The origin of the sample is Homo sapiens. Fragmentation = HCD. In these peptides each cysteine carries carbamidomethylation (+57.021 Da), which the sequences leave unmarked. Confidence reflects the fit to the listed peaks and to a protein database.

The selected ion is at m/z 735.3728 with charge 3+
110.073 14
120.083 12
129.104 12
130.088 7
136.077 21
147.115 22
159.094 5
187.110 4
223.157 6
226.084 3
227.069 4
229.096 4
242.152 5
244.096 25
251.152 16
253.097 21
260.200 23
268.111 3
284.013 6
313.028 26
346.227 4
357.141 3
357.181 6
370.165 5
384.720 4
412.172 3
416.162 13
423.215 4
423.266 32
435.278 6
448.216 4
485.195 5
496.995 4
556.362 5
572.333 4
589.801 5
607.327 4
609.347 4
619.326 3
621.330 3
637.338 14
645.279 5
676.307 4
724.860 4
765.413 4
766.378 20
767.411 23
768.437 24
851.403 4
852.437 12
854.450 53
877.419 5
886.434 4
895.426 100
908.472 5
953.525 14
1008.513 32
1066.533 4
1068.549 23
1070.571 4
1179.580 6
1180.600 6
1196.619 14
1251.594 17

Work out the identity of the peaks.
147.115 [y1] | 260.200 [y2] | 423.266 [y3] | 609.347 [y4] | 767.411 [y6] | 854.450 [y7] | 953.525 [y8] | 1068.549 [y9] | 1196.619 [y10] | 251.152 [b2] | 435.278 [b4] | 637.338 [b6] | 766.378 [b7] | 895.426 [b8] | 448.216 [b8²⁺] | 1008.513 [b9] | 1251.594 [b11] | 129.104 [y1-H2O] | 130.088 [y1-NH3] | 1179.580 [y10-NH3] | 589.801 [y10-H2O²⁺] | 346.227 [b3-H2O] | 619.326 [b6-H2O] | 877.419 [b8-H2O] | 223.157 [a2] | 187.110 [internal VS] | 242.152 [internal IQ] | 244.096 [internal QD] | 357.181 [internal IQD] | 110.073 [imm(H)] | 136.077 [imm(Y)] | 159.094 [imm(W)]

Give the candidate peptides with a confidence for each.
{"HLLASDEEIQDVSGTWYLK": 0.99}

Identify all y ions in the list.
y1, y2, y3, y4, y6, y7, y8, y9 and y10.

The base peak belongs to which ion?
At m/z 895.426: b8, corresponding to the first 8 residues (HLLASDEE), charge 1+.

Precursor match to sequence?
Theoretical m/z = 735.3672, thus error = +7.6 ppm.

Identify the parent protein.
Lipocalin-1 (LCN1, P31025), residues 20 to 38; it is shared, with other genes numbering 1.